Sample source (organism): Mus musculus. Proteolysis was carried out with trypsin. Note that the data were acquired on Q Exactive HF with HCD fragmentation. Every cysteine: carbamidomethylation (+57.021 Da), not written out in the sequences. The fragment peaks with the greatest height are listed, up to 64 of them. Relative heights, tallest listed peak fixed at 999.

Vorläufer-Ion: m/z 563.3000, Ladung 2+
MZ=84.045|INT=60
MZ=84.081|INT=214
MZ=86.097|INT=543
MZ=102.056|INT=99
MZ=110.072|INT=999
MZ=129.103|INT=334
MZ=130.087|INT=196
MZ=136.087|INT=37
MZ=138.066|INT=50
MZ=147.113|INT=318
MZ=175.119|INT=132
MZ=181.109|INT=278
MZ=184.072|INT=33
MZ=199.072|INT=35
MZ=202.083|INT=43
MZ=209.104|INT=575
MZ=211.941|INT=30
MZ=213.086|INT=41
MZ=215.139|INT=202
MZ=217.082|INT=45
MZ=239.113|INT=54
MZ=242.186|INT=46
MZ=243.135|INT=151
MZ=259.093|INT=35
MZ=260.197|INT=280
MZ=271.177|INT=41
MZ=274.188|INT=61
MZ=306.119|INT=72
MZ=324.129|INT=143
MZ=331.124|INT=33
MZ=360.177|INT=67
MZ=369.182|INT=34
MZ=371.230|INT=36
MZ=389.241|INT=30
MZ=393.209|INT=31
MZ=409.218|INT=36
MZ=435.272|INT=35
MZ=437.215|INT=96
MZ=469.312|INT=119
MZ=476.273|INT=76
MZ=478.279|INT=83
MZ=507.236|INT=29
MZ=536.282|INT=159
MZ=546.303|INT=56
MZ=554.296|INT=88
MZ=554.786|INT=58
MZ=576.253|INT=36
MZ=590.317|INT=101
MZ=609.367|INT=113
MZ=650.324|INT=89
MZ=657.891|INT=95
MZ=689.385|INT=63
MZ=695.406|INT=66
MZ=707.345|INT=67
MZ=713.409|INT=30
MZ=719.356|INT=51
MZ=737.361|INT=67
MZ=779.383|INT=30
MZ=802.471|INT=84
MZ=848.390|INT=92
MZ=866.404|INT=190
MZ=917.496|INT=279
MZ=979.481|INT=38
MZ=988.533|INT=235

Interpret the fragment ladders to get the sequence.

The precursor sits at m/z 563.3000 with charge 2+, so the neutral mass is 1124.585 Da.

y ladder (C-terminus first), start = water + proton (19.018):
y1 147.113: +128.095 = K
y2 260.197: +113.084 = L/I
y3 389.241: +129.044 = E
y4 476.273: +87.032 = S
y5 590.317: +114.044 = N
y6 689.385: +99.068 = V
y7 802.471: +113.086 = L/I
y8 917.496: +115.025 = D
y9 988.533: +71.037 = A
Spacing between the final y ion and MH+: 137.06 = H

The b series goes from the N-terminus, and its starting value is a proton (1.007):
b2 209.104: +208.097 = a gap that could be A + H
b3 324.129: +115.025 = D
b4 437.215: +113.086 = L/I
b5 536.282: +99.067 = V
b6 650.324: +114.042 = N
b7 737.361: +87.037 = S
b8 866.404: +129.043 = E
b9 979.481: +113.077 = L/I
Interval from the last b ion to the full peptide (MH+ less H2O): 128.10 = K

The match is HADLVNSELK (calculated mass 1124.583 Da). The ladders do not distinguish L from I.

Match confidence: very high, 99%
Fragment assignments: imm(E-H2O) at 84.05, imm(K-NH3) at 84.08, imm(L/I) at 86.10, imm(E) at 102.06, imm(H) at 110.07, y1-H2O at 129.10, y1-NH3 at 130.09, y1 at 147.11, a2 at 181.11, NS-H2O internal at 184.07, SE-H2O internal at 199.07, NS internal at 202.08, b2 at 209.10, EL-CO internal at 215.14, SE internal at 217.08, y2-H2O at 242.19, EL internal at 243.14, y2 at 260.20, b3-H2O at 306.12, b3 at 324.13, NSE internal at 331.12, b7-H2O++ at 360.18, b7++ at 369.18, y3-H2O at 371.23, y3 at 389.24, a4 at 409.22, b4 at 437.22, y4 at 476.27, b5 at 536.28, p-H2O++ at 554.30, p-NH3++ at 554.79, y5 at 590.32, b6 at 650.32, y6 at 689.39, b7-H2O at 719.36, b7 at 737.36, y7 at 802.47, b8-H2O at 848.39, b8 at 866.40, y8 at 917.50, b9 at 979.48, y9 at 988.53